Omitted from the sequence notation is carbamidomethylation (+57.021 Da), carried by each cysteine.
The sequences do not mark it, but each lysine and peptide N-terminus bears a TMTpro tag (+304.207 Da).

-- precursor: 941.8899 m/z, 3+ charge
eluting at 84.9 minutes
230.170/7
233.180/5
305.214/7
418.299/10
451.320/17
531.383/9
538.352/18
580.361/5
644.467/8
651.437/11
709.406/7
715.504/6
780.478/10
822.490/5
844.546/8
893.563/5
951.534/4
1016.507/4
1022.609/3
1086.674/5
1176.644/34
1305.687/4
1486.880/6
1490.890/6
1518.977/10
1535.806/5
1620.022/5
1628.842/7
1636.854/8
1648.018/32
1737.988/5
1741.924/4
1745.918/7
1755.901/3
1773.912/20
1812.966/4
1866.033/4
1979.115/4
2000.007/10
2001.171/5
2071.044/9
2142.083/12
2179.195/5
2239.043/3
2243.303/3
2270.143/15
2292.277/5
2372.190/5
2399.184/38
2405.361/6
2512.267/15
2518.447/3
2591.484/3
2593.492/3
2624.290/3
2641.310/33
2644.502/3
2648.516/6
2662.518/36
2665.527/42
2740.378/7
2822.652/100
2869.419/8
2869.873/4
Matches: {"LLLAELEKEPGAEIEEK": "confident"}
Modifications: only the fixed ones | Formula: C109[13C]21H218N22[15N]6O39 | Calculated monoisotopic mass: 2822.6463 Da | Mass error: +0.6 ppm | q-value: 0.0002 | Precursor neutral mass: 2822.648 Da | Residues the ladder does not order: L6-E7, P10-A12
Peak assignments:
y8 1176.64
b9 1648.02
y1 451.32
b1 418.30
b8 1518.98
b2 531.38
b3 644.47
b5 844.55
cleaved tag 305.21
y3 709.41
b4 715.50
b7 1086.67
y10 1737.99
a9 1620.02
y4 822.49
y2 580.36
y9 1305.69
y5 951.53

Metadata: The biological material was derived from Rattus norvegicus. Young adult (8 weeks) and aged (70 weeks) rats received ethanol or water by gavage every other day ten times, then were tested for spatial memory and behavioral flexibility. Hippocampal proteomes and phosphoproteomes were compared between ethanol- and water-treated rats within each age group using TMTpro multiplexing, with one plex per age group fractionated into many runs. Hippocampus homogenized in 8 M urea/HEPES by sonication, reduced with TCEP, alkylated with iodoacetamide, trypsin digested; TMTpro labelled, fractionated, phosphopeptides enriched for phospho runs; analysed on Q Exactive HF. Experimental condition: material: hippocampus; time: aged (70 weeks old at start); tmt mix: ethanol gavage and water gavage rats; fraction: 4. Digestion protease: trypsin. MS instrument: Q Exactive HF.